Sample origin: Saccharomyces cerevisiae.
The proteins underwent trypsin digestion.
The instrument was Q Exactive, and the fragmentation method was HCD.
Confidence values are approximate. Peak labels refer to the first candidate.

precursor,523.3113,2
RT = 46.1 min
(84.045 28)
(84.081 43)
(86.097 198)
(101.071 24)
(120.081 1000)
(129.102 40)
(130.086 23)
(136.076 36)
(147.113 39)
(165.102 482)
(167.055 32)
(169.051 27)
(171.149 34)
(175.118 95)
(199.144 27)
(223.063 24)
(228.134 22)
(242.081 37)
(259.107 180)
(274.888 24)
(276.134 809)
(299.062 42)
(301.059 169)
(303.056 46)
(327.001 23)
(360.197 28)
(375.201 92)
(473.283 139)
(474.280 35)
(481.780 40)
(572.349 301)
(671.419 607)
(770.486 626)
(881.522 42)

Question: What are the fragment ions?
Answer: {"120.081": "Imm-F", "276.134": "b2", "770.486": "y7", "671.419": "y6", "572.349": "y5", "86.097": "Imm-L/I", "259.107": "b2-NH3", "473.283": "y4", "175.118": "y1", "375.201": "b3", "881.522": "y8-NH3", "171.149": "VV-CO internal", "84.045": "Imm-Q-NH3", "360.197": "y3", "199.144": "VV internal", "101.071": "Imm-Q", "228.134": "QV internal"}

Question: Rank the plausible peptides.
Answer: FQVVVLNAR [almost certain]

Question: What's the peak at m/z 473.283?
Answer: mz=473.283; ion=y4; description=the last 4 residues (LNAR), charge 1+

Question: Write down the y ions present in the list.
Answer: y1, y3, y4, y5, y6 and y7.

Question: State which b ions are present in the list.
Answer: b2 and b3.